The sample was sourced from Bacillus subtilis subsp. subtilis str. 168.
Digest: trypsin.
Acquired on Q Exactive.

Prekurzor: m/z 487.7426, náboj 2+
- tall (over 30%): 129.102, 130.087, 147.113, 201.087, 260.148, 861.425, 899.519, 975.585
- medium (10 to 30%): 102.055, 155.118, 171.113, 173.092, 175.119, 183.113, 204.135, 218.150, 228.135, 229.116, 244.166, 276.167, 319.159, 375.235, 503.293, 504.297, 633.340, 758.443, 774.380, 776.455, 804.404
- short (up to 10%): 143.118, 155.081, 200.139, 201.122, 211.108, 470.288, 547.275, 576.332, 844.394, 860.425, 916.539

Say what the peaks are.
147.11,y1
204.14,y2
319.16,y3
547.28,y5
201.09,b2
129.10,y1-H2O
130.09,y1-NH3
173.09,a2
102.06,imm. E

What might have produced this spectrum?
AEVQVEN[Deamidated]GK (prob. 0.99)